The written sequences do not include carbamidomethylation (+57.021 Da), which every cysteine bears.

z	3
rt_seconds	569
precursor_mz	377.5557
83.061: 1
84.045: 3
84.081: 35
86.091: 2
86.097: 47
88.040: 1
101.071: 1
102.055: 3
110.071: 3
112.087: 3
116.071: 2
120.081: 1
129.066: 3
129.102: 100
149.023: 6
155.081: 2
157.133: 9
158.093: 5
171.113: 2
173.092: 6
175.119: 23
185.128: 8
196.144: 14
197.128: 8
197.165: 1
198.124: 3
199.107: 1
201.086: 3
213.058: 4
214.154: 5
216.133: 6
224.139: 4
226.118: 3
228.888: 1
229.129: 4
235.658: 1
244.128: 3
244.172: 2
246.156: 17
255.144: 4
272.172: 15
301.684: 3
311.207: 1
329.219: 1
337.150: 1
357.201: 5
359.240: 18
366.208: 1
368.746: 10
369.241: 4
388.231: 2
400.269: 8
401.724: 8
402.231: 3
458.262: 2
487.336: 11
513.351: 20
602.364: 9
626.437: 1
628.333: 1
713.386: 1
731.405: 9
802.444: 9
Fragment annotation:
175.119	y1 +R
246.156	y2 +A
359.240	y3 +I
487.336	y4 +K
244.172	y4^2+
602.364	y5 +D
301.684	y5^2+
731.405	y6 +E
366.208	y6^2+
802.444	y7 +A
401.724	y7^2+
458.262	y8^2+ +I
216.133	b2 +SK
329.219	b3 +I
158.093	y1-NH3
229.129	y2-NH3
235.658	y4-NH3^2+
713.386	y6-H2O
357.201	y6-H2O^2+
198.124	b2-H2O
199.107	b2-NH3
311.207	b3-H2O
84.045	imm. E-H2O
84.081	imm. K-NH3
86.097	imm. L/I
88.040	imm. D
102.055	imm. E
112.087	imm. R-NH3
Ranking:
  SKIAEDKIAR [very high]
Theoretical neutral mass: 1129.6455 Da
Error: -0.2 ppm
Intensity explained: 47%
Bonds covered: 8 of 9
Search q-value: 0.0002

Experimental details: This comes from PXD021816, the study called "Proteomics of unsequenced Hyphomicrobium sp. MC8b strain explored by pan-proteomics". Species: Hyphomicrobium sp. MC8b. Differential label-free shotgun proteomics of the unsequenced dichloromethane-degrading bacterium Hyphomicrobium sp. MC8b grown with dichloromethane or methanol as sole carbon source (five biological replicates each in the study), searched against a pan-proteome database of 13 Hyphomicrobium genomes. The aim was to identify proteins needed for dichloromethane degradation, notably the DcmA dehalogenase. Cell pellets lysed in LDS buffer with bead beating; short SDS-PAGE, single gel band in-gel trypsin digestion; nanoLC C18 90-min gradient on Q Exactive HF, Top20 data-dependent HCD, label-free quantification. Sample conditions: strain: MC8b; material: cells; medium: mineral minimal medium; time: exponential phase; genome: PRJEB40967. Proteins were cut into peptides with trypsin. Instrument for these spectra: Q Exactive HF.